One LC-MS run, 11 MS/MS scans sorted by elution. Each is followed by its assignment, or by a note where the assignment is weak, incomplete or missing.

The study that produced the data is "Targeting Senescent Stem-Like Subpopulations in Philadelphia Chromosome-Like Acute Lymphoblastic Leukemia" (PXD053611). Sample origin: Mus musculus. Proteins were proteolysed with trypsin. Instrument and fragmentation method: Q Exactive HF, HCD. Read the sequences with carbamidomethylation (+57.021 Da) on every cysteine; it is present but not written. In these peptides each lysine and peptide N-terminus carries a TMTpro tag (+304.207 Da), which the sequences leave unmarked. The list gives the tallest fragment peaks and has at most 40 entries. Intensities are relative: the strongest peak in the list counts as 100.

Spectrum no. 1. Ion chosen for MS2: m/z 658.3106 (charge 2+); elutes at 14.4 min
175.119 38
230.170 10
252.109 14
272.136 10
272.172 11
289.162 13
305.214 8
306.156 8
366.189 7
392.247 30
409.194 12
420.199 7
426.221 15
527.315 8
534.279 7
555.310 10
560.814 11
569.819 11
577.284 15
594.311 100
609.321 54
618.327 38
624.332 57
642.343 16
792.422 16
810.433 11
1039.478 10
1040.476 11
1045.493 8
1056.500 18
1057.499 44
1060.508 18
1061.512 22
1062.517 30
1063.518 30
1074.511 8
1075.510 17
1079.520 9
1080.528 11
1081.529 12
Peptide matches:
#1 SYS(+79.97)PAHNR | very strong
Bond coverage: 6 of 7
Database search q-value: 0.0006
From protein: Thyroid hormone receptor-associated protein 3 (Thrap3, Q569Z6)
Location: 53-60
Fragment matches: 175.12 [y1], 252.11 [internal HN], 272.14 [y2-NH3], 289.16 [y2], 305.21 [whole tag], 306.16 [internal PAH], 392.25 [b1], 409.19 [y3-NH3], 420.20 [internal PAHN], 426.22 [y3], 527.32 [a2], 555.31 [b2], 577.28 [y5-NH3], 594.31 [y5], 609.32 [precursor-H3PO4^2], 624.33 [b3-H3PO4], 792.42 [b5-H3PO4]

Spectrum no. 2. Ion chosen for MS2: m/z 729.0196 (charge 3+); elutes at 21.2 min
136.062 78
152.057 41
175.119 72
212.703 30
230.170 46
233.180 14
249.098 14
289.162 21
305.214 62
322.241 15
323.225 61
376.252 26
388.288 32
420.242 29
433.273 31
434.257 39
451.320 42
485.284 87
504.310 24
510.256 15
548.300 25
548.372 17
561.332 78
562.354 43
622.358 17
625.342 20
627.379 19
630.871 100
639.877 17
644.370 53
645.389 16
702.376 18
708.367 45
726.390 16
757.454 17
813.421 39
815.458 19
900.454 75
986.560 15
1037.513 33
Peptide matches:
#1 AGAGM(+15.99)ITQHSSTAS(+79.97)PVNR | very strong
Bond coverage: 8 of 17
From protein: SAFB-like transcription modulator (Sltm, Q8CH25)
Location: 986-1003
Fragment matches: 175.12 [y1], 289.16 [y2], 305.21 [whole tag], 376.25 [b1], 433.27 [b2], 485.28 [y4], 504.31 [b3], 561.33 [b4], 625.34 [y6-H3PO4], 644.37 [b5-CH4SO], 708.37 [b5], 726.39 [y7-H3PO4], 757.45 [b6-CH4SO], 813.42 [y8-H3PO4], 900.45 [y9-H3PO4], 986.56 [b8-CH4SO], 1037.51 [y10-H3PO4]

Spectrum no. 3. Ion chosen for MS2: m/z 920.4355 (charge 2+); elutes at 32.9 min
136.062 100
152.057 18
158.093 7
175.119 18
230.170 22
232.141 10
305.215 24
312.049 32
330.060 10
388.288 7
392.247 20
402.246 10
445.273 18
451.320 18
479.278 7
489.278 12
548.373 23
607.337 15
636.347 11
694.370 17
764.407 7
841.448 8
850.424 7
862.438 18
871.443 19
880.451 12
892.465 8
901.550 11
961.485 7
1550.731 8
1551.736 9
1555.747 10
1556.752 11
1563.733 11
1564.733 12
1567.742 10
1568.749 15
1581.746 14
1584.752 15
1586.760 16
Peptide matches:
#1 SSQSSS(+79.97)QQFSGIGR | strong
#2 SSQSS(+79.97)SQQFSGIGR | very weak
Same sequence; the site is what is uncertain.
Bond coverage: 11 of 13
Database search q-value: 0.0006
From protein: Probable ATP-dependent RNA helicase DDX17 (Ddx17, Q501J6)
Location: 592-605
Fragment matches (first sequence): 158.09 [y1-NH3], 175.12 [y1], 232.14 [y2], 305.22 [whole tag], 392.25 [b1], 402.25 [y4], 479.28 [b2], 489.28 [y5], 607.34 [b3], 636.35 [y6], 694.37 [b4], 764.41 [y7], 850.42 [b6-H3PO4], 871.44 [precursor-H3PO4^2], 892.47 [y8], 961.49 [y9-H3PO4]

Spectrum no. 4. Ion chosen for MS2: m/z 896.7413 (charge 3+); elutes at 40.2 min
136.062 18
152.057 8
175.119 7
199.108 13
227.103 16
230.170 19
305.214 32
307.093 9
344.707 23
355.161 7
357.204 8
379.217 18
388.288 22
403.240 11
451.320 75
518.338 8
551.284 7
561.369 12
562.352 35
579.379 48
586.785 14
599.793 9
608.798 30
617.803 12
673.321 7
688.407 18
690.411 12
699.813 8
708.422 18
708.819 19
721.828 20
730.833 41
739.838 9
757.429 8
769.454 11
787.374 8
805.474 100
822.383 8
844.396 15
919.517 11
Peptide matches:
#1 GRTS(+79.97)S(+79.97)TNEDEDLNPEQK | weak
#2 GRTS(+79.97)ST(+79.97)NEDEDLNPEQK | very weak
#3 GRT(+79.97)SS(+79.97)TNEDEDLNPEQK | very weak
#4 GRT(+79.97)SST(+79.97)NEDEDLNPEQK | very weak
Same sequence; the site is what is uncertain.
From protein: Transcription factor 12 (Tcf12, Q61286)
Location: 579-595
Fragment matches (first sequence): 199.11 [internal PE-CO], 227.10 [internal PE], 305.21 [whole tag], 344.71 [b4-H3PO4^2], 355.16 [internal PEQ], 403.24 [y4^2], 451.32 [y1], 518.34 [b2], 561.37 [y2-H2O], 562.35 [y2-NH3], 579.38 [y2], 688.41 [b4-H3PO4], 690.41 [y3-H2O], 708.42 [y3], 805.47 [y4], 919.52 [y5]

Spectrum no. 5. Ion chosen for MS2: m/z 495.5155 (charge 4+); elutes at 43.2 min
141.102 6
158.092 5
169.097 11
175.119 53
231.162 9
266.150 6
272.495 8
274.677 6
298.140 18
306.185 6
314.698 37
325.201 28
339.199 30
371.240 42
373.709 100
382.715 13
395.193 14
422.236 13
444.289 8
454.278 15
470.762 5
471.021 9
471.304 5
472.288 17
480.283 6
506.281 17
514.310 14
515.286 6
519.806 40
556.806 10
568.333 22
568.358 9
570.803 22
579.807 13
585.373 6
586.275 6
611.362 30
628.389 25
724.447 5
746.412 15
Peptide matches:
#1 RSES(+79.97)PPAELPSLRR | very strong
Bond coverage: 8 of 13
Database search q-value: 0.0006
From protein: E3 ubiquitin-protein ligase TRIP12 (Trip12, G5E870)
Location: 309-322
Fragment matches: 141.10 [internal PA-CO], 158.09 [y1-NH3], 169.10 [internal PA], 175.12 [y1], 231.16 [b1^2], 266.15 [internal PPA], 274.68 [b2^2], 298.14 [internal PAE], 306.19 [y5-NH3^2], 314.70 [y5^2], 339.20 [b3^2], 371.24 [y6^2], 373.71 [b4-H3PO4^2], 395.19 [internal PPAE], 422.24 [b5-H3PO4^2], 454.28 [internal PSLR], 470.76 [b6-H3PO4^2], 471.02 [precursor-H3PO4^4], 506.28 [b7-H3PO4^2], 514.31 [y4-NH3], 519.81 [y9^2], 568.33 [y10^2], 570.80 [b8-H3PO4^2], 611.36 [y5-NH3], 628.39 [y5], 724.45 [y6-NH3], 746.41 [b4-H3PO4]

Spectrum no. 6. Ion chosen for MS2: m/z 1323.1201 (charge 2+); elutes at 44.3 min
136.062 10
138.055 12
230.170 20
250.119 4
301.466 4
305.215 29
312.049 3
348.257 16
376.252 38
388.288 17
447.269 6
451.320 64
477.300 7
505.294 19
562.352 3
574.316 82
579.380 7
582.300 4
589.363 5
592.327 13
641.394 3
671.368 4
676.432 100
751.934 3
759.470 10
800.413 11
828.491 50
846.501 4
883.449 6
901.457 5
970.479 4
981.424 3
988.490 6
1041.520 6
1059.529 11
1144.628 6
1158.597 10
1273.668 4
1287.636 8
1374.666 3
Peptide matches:
#1 AES(+79.97)PETSAVESTQST(+79.97)PQK | strong
#2 AES(+79.97)PETSAVESTQS(+79.97)TPQK | very weak
Same sequence; the site is what is uncertain.
Bond coverage: 5 of 17
From protein: Sister chromatid cohesion protein PDS5 homolog B (Pds5b, Q4VA53)
Location: 1354-1371
Fragment matches (first sequence): 305.22 [whole tag], 348.26 [a1], 376.25 [b1], 451.32 [y1], 477.30 [a2], 505.29 [b2], 562.35 [y2-NH3], 574.32 [b3-H3PO4], 579.38 [y2], 671.37 [b4-H3PO4], 676.43 [y3], 759.47 [y4-H3PO4], 800.41 [b5-H3PO4], 846.50 [y5-H3PO4], 901.46 [b6-H3PO4], 981.42 [b6-H2O], 988.49 [b7-H3PO4], 1059.53 [b8-H3PO4], 1158.60 [b9-H3PO4], 1287.64 [b10-H3PO4], 1374.67 [b11-H3PO4]

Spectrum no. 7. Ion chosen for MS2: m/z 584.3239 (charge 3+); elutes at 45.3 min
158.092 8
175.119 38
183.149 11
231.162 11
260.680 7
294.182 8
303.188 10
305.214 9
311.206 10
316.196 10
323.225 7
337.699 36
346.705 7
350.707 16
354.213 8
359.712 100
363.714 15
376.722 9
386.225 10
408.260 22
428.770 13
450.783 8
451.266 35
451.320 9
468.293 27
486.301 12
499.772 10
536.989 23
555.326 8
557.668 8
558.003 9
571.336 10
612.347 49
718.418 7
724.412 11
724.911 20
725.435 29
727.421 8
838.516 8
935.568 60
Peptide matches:
#1 RSTS(+79.97)PIIGSPPVR | weak
#2 RST(+79.97)SPIIGSPPVR | very weak
#3 RS(+79.97)TSPIIGSPPVR | very weak
Same sequence; the site is what is uncertain.
From protein: Protein PAT1 homolog 1 (Patl1, Q3TC46)
Location: 176-188
Fragment matches (first sequence): 158.09 [y1-NH3], 175.12 [y1], 231.16 [b1^2], 294.18 [internal PPV], 305.21 [whole tag], 316.20 [b3-H2O^2], 354.21 [y3-NH3], 359.71 [b4-H3PO4^2], 451.27 [y4-NH3], 468.29 [y4], 555.33 [y5], 612.35 [y6], 718.42 [b4-H3PO4], 725.44 [y7], 838.52 [y8], 935.57 [y9]

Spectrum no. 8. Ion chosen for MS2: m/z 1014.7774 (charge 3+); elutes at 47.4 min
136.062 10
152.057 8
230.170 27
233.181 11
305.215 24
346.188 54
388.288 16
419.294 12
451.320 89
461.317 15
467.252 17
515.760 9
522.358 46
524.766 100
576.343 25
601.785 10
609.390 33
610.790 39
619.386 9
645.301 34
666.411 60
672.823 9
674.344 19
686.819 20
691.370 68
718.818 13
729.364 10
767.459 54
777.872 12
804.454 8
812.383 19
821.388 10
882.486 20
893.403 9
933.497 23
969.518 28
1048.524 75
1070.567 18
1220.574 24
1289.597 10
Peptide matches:
#1 RDDIEDGDS(+79.97)M(+15.99)ISS(+79.97)ATSDTGSAK | weak
#2 RDDIEDGDS(+79.97)M(+15.99)IS(+79.97)SATSDTGSAK | weak
Same sequence; the site is what is uncertain.
From protein: Protein polybromo-1 (Pbrm1, Q8BSQ9)
Location: 490-511
Fragment matches (first sequence): 305.22 [whole tag], 346.19 [b3^2], 451.32 [y1], 461.32 [b1], 467.25 [b5^2], 515.76 [b6-H2O^2], 522.36 [y2], 524.77 [b6^2], 576.34 [b2], 601.79 [b8-H2O^2], 609.39 [y3], 610.79 [b8^2], 645.30 [b9-H3PO4^2], 666.41 [y4], 674.34 [b3-NH3], 691.37 [b3], 718.82 [b10-H3PO4^2], 767.46 [y5], 804.45 [b4], 882.49 [y6], 933.50 [b5], 969.52 [y7], 1048.52 [b6], 1070.57 [y8], 1220.57 [b8], 1289.60 [b9-H3PO4]

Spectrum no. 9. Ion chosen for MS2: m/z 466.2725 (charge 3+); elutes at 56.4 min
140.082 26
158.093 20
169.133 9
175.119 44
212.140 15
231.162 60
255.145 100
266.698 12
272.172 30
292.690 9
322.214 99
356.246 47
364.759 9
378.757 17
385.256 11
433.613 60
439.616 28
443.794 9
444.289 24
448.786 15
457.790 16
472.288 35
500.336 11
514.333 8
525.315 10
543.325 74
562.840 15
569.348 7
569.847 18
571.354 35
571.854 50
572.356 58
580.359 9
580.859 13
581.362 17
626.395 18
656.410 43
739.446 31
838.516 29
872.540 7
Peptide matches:
#1 RVT(+79.97)IASLPR | very strong
Bond coverage: 7 of 8
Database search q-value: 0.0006
From protein: Inositol 1,4,5-triphosphate receptor associated 2 (Irag2, Q60664)
Location: 357-365
Fragment matches: 158.09 [y1-NH3], 175.12 [y1], 231.16 [b1^2], 255.15 [y2-NH3], 272.17 [y2], 322.21 [b3-H3PO4^2], 378.76 [b4-H3PO4^2], 385.26 [y3], 433.61 [precursor-H3PO4^3], 457.79 [b6-H3PO4^2], 472.29 [y4], 514.33 [b7-H3PO4^2], 525.32 [y5-H2O], 543.33 [y5], 656.41 [y6], 739.45 [y7-H3PO4], 838.52 [y8-H3PO4]

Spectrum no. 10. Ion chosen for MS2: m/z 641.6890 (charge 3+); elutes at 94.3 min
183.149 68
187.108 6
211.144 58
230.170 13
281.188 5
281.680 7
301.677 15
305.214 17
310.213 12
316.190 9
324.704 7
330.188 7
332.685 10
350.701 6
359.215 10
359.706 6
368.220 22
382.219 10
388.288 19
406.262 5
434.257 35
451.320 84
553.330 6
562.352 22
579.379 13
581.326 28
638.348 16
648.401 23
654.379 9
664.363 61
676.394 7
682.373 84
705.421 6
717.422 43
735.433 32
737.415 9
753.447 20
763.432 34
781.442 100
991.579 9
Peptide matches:
#1 EFTVPIVSS(+79.97)QK | strong
#2 EFTVPIVS(+79.97)SQK | very weak
Same sequence; the site is what is uncertain.
Bond coverage: 7 of 10
From protein: Hemogen (Hemgn, Q9ERZ0)
Location: 372-382
Fragment matches (first sequence): 183.15 [internal PI-CO], 187.11 [internal VS], 211.14 [internal PI], 281.68 [y2-NH3^2], 305.21 [whole tag], 310.21 [internal VPI], 324.70 [y3-H3PO4^2], 368.22 [y4-H3PO4^2], 406.26 [a1], 434.26 [b1], 451.32 [y1], 553.33 [a2], 562.35 [y2-NH3], 579.38 [y2], 581.33 [b2], 648.40 [y3-H3PO4], 654.38 [a3], 664.36 [b3-H2O], 682.37 [b3], 735.43 [y4-H3PO4], 753.45 [a4], 763.43 [b4-H2O], 781.44 [b4], 991.58 [b6]

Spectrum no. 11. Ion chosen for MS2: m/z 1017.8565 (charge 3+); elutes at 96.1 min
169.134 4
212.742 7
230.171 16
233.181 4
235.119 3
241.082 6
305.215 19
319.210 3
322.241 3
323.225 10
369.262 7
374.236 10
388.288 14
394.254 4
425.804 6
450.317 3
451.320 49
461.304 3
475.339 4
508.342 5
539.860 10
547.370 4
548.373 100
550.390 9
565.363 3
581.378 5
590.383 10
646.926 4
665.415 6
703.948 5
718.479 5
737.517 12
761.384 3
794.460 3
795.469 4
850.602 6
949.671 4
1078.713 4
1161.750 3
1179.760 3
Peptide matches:
#1 KIVETINSDS(+79.97)DS(+79.97)EFGIPK | weak
#2 KIVETINS(+79.97)DS(+79.97)DSEFGIPK | very weak
#3 KIVETINS(+79.97)DSDS(+79.97)EFGIPK | very weak
Same sequence; the site is what is uncertain.
From protein: DNA topoisomerase 2-beta (Top2b, Q64511)
Location: 1502-1519
Fragment matches (first sequence): 305.22 [whole tag], 369.26 [b1^2], 425.80 [b2^2], 451.32 [y1], 475.34 [b3^2], 539.86 [b4^2], 548.37 [y2], 581.38 [b5-H2O^2], 590.38 [b5^2], 646.93 [b6^2], 703.95 [b7^2], 718.48 [y4], 737.52 [b1], 850.60 [b2], 949.67 [b3], 1078.71 [b4], 1161.75 [b5-H2O], 1179.76 [b5]